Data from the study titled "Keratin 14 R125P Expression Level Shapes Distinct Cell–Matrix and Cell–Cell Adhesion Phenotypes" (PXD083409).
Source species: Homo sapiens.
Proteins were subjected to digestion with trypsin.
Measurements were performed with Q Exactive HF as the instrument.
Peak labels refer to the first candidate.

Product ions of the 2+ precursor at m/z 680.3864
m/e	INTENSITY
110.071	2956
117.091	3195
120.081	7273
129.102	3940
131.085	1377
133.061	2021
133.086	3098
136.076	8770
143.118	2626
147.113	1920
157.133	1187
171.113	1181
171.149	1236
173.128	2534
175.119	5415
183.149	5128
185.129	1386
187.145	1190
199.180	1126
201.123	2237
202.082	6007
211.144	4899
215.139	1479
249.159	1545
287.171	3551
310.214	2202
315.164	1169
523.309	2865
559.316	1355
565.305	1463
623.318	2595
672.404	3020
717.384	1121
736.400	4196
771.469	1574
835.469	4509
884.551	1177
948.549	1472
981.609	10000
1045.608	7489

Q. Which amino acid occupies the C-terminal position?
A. Arginine, i.e. R.

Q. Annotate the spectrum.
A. 175.119: y1, 202.082: b3, 287.171: a4, 310.214: PLV internal, 315.164: b4, 523.309: y9^2+, 559.316: y5-CH4SO, 623.318: y5, 672.404: y6-CH4SO, 736.400: y6, 771.469: y7-CH4SO, 835.469: y7, 884.551: y8-CH4SO, 948.549: y8, 981.609: y9-CH4SO, 1045.608: y9

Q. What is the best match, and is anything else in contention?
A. SGGLPLVLSM[Oxidation]LTR [almost certain, 99%]

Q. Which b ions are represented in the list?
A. b3 and b4.

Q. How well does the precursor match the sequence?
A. The m/z should be 680.3869 in theory, so the error is -0.7 ppm.

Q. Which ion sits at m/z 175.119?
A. m/z 175.119 is labelled y1, which refers to the last residue (R), charge 1+.